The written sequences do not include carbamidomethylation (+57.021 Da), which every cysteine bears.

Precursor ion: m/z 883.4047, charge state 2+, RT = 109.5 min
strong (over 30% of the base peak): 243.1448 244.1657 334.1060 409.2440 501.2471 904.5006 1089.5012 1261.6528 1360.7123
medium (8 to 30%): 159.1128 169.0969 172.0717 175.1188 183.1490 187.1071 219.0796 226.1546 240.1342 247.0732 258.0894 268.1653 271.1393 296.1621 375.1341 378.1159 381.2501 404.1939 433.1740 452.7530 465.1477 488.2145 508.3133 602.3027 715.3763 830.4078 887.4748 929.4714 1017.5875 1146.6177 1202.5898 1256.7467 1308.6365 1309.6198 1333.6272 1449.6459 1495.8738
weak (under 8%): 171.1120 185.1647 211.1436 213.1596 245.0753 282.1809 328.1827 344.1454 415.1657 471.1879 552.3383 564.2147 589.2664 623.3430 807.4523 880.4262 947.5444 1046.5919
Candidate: VSMDMICVDLTPCPK (0.99)
Modified residues: only the fixed ones | Molecular formula: C73H124N18O24S4 | Theoretical neutral mass: 1764.7919 Da | Error: +1.7 ppm | Bonds covered: 11 of 14 | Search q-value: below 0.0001 | From protein: Alanine racemase (alr, Q1LNJ3) | Protein positions: 303-317 | Taxon: Cupriavidus metallidurans
Explained peaks: 159.11 -> a2 | 169.10 -> b2-H2O | 187.11 -> b2 | 226.15 -> y2-H2O | 244.17 -> y2 | 334.11 -> internal SMD | 375.13 -> internal CVD | 378.12 -> internal MDM | 404.19 -> y3 | 415.17 -> b4-H2O | 433.17 -> b4 | 465.15 -> internal SMDM | 488.21 -> internal ICVD | 501.25 -> y4 | 564.21 -> b5 | 602.30 -> y5 | 715.38 -> y6 | 830.41 -> y7 | 929.47 -> y8 | 1089.50 -> y9 | 1202.59 -> y10 | 1333.63 -> y11

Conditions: Sample organism: Cupriavidus metallidurans CH34. The enzyme used for digestion was trypsin. Fragmentation by HCD; spectra measured on Orbitrap Exploris 480.